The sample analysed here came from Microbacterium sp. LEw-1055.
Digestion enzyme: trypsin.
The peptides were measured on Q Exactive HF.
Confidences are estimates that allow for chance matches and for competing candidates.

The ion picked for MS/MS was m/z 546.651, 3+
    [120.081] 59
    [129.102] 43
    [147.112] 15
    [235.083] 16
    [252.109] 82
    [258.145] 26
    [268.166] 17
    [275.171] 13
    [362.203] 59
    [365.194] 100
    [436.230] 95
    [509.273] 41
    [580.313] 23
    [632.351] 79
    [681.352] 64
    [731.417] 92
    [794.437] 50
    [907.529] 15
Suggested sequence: NHIAPVVLLTAFSQK
Posterior probability: 0.99
Backbone bonds with an ion: 12 of 14
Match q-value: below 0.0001
Measured neutral mass: 1636.931 Da
Order not shown by the fragments: N1-H2, P5-V6
Assignments:
    [120.081] 59 (immonium F)
    [129.102] 43 (y1-H2O)
    [147.112] 15 (y1)
    [235.083] 16 (b2-NH3)
    [252.109] 82 (b2)
    [258.145] 26 (y2-NH3)
    [268.166] 17 (int APV)
    [275.171] 13 (y2)
    [362.203] 59 (y3)
    [365.194] 100 (b3)
    [436.230] 95 (b4)
    [509.273] 41 (y4)
    [580.313] 23 (y5)
    [632.351] 79 (b6)
    [681.352] 64 (y6)
    [731.417] 92 (b7)
    [794.437] 50 (y7)
    [907.529] 15 (y8)